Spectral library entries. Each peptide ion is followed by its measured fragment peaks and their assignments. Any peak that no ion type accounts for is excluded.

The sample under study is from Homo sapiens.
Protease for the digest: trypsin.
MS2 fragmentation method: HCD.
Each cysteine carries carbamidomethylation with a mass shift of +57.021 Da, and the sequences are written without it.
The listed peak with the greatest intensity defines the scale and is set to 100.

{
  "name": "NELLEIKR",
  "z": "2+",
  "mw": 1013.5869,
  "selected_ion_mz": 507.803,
  "data": [[158.093,5,"y_1-NH3"],[175.120,28,"y_1"],[216.099,38,"a_2"],[226.083,20,"b_2-H2O"],[244.094,60,"b_2"],[303.215,7,"y_2"],[329.717,6,"y_5 2+"],[340.150,6,"b_3-NH3"],[356.219,5,"int ELL"],[357.178,38,"b_3"],[386.260,15,"y_6 2+"],[416.299,21,"y_3"],[441.776,10,"y_7-H2O 2+"],[450.783,5,"y_7 2+"],[499.291,14,"precursor-NH3 2+"],[545.343,56,"y_4"],[658.427,100,"y_5"],[771.511,88,"y_6"]]
}
Probability: 99%

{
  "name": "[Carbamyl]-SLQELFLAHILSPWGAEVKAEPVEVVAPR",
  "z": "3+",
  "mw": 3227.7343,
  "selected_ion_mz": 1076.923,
  "data": [[110.071,19,"immonium H"],[120.081,11,"immonium F"],[159.092,12,"immonium W"],[175.119,11,"y_1"],[226.119,24,"b_2-H2O"],[258.109,23,"int QE"],[329.182,13,"int KAE"],[341.162,10,"int PWG"],[343.210,11,"y_3"],[371.194,14,"int LQE"],[372.188,21,"b_3"],[501.231,98,"b_4"],[541.240,14,"int PWGAE"],[541.346,15,"y_5"],[597.847,25,"y_11 2+"],[614.315,65,"b_5"],[647.381,16,"y_12 2+"],[761.384,41,"b_6"],[866.512,100,"y_8"],[874.470,12,"b_7"],[917.498,35,"y_17 2+"],[918.001,46,"y_17 2+ 13C"],[961.014,27,"y_18 2+"],[995.554,41,"y_9"],[1017.557,31,"y_19 2+"],[1018.056,45,"y_19 2+ 13C"],[1066.591,81,"y_10"],[1071.245,29,"precursor-NH3 3+"],[1074.099,26,"y_20 2+"],[1082.563,16,"b_9"],[1142.627,50,"y_21 2+"],[1178.146,35,"y_22 2+"],[1182.119,11,"b_21 2+"],[1182.626,19,"b_21 2+ 13C"],[1194.685,43,"y_11"],[1234.695,13,"y_23 2+"],[1293.754,14,"y_12"],[1308.221,16,"y_24 2+"],[1308.734,46,"b_11"],[1395.761,18,"b_12"]]
}
Probability: 99%

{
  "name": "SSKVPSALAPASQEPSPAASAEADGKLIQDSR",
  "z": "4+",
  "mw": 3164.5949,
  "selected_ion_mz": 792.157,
  "data": [[141.102,21,"int AP-CO"],[157.097,16,"int PS-CO"],[169.097,34,"int AP"],[175.119,22,"y_1"],[185.092,14,"int PS"],[216.098,15,"int SQ"],[238.119,23,"int PSA-H2O"],[240.134,21,"int APA"],[256.129,34,"int PSA"],[258.108,19,"int QE"],[262.151,73,"y_2"],[303.166,12,"b_3"],[327.166,19,"int APAS"],[353.181,15,"int PSPA"],[369.213,12,"int PSAL"],[384.189,17,"int PASQ"],[385.724,11,"b_8 2+"],[402.235,33,"b_4"],[412.255,13,"int SKVP"],[440.250,25,"int PSALA"],[505.236,19,"y_4"],[513.230,38,"int PASQE"],[543.613,13,"y_16 3+"],[543.947,17,"y_16 3+ 13C"],[618.321,20,"y_5"],[657.354,26,"b_7"],[695.355,12,"y_13 2+"],[730.871,24,"y_14 2+"],[731.411,24,"y_6"],[766.389,11,"y_15 2+"],[770.443,18,"b_8"],[814.915,72,"y_16 2+"],[823.470,13,"b_9-H2O"],[841.478,51,"b_9"],[858.435,21,"y_17 2+"],[858.931,32,"y_17 2+ 13C"],[906.956,100,"y_18 2+"],[916.521,45,"y_8"],[962.477,19,"y_19-H2O 2+"],[971.484,13,"y_19 2+"],[1027.003,11,"y_20-NH3 2+"],[1031.553,19,"y_9"],[1079.034,11,"y_21 2+"],[1102.586,39,"y_10"],[1231.630,25,"y_11"],[1302.670,20,"y_12"],[1353.705,12,"b_14"],[1389.694,37,"y_13"],[1460.728,25,"y_14"],[1628.829,12,"y_16"]]
}
Probability: 99%

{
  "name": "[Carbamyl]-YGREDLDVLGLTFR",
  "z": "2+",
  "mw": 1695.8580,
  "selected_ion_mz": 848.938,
  "data": [[112.087,18,"immonium R-NH3"],[120.081,42,"immonium F"],[136.075,78,"immonium Y"],[158.092,21,"y_1-NH3"],[175.118,100,"y_1"],[179.081,45,"a_1"],[207.076,9,"b_1"],[221.128,26,"int TF-CO"],[249.122,11,"int TF"],[254.149,7,"int GLT-H2O"],[272.160,10,"int GLT"],[305.160,28,"y_2-NH3"],[322.187,12,"y_2"],[406.208,24,"y_3-NH3"],[420.201,9,"b_3"],[423.234,17,"y_3"],[593.339,25,"y_5"],[647.240,23,"b_5-NH3"],[664.268,30,"b_5"],[706.424,35,"y_6"],[805.491,94,"y_7"],[840.424,7,"precursor-NH3 2+"],[875.352,26,"b_7-NH3"],[892.378,48,"b_7"],[920.517,32,"y_8"],[974.419,6,"b_8-NH3"],[991.447,15,"b_8"],[1033.603,41,"y_9"],[1104.522,11,"b_9"],[1144.524,10,"b_10-NH3"],[1148.630,15,"y_10"],[1161.555,12,"b_10"],[1277.670,14,"y_11"]]
}
Probability: 99%

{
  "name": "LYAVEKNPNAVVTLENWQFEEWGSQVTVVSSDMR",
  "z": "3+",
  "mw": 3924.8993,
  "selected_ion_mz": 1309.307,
  "data": [[159.092,12,"immonium W"],[175.119,11,"y_1"],[249.159,14,"a_2"],[277.154,17,"b_2"],[283.141,8,"int PNA"],[306.159,79,"y_2"],[315.144,7,"int WQ"],[348.191,27,"b_3"],[382.208,8,"int PNAV"],[421.187,7,"y_3"],[429.188,6,"int NWQ"],[447.260,8,"b_4"],[508.216,15,"y_4"],[550.793,7,"b_10 2+"],[595.248,84,"y_5"],[600.325,6,"b_11 2+"],[691.383,8,"b_13-H2O 2+"],[694.318,83,"y_6"],[704.406,9,"b_6"],[793.388,30,"y_7"],[800.435,8,"b_7-H2O"],[818.441,35,"b_7"],[894.434,71,"y_8"],[971.506,7,"b_17 2+"],[993.505,32,"y_9"],[1029.536,7,"b_9"],[1100.575,16,"b_10"],[1121.559,19,"y_10"],[1182.620,8,"b_11-NH3"],[1199.642,21,"b_11"],[1208.594,31,"y_11"],[1248.602,6,"y_12-NH3"],[1265.617,100,"y_12"],[1298.709,25,"b_12"],[1399.762,9,"b_13"],[1451.697,51,"y_13"],[1512.844,9,"b_14"],[1562.741,6,"y_14-H2O"],[1580.737,24,"y_14"],[1641.896,8,"b_15"],[1709.788,23,"y_15"],[1755.937,7,"b_16"],[1856.854,28,"y_16"],[1857.860,35,"y_16 13C"],[1967.890,8,"y_17-NH3"],[2171.001,7,"y_18"]]
}
Probability: 99%

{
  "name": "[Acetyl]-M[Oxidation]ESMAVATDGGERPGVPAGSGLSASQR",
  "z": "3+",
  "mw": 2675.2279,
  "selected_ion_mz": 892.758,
  "data": [[141.104,6,"int PA-CO"],[155.082,5,"int PG"],[162.060,7,"a_1"],[169.099,4,"int PA"],[175.120,6,"y_1"],[190.055,100,"b_1"],[199.073,8,"int ES-H2O"],[217.085,4,"int ES"],[255.100,5,"b_2-CH4SO"],[319.098,25,"b_2"],[378.132,4,"a_3"],[388.120,78,"b_3-H2O"],[400.196,4,"int GGER"],[406.129,37,"b_3"],[461.244,5,"y_4"],[515.770,20,"y_11 2+"],[519.161,87,"b_4-H2O"],[537.169,33,"b_4"],[548.284,14,"y_5"],[608.208,63,"b_5"],[707.277,16,"b_6"],[718.385,8,"y_7"],[720.393,6,"y_15 2+"],[720.894,6,"y_15 2+ 13C"],[805.413,5,"y_8"],[841.932,40,"y_18 2+"],[862.441,25,"y_9"],[949.983,25,"y_20 2+"],[976.497,5,"y_21-H2O 2+"],[976.985,6,"y_21-NH3 2+"],[985.494,47,"y_21 2+"],[985.995,74,"y_21 2+ 13C"],[1026.009,6,"y_22-H2O 2+"],[1030.538,65,"y_11"],[1035.027,25,"y_22 2+"],[1070.550,17,"y_23 2+"],[1071.047,24,"y_23 2+ 13C"],[1283.679,16,"y_14"]]
}
Probability: 99%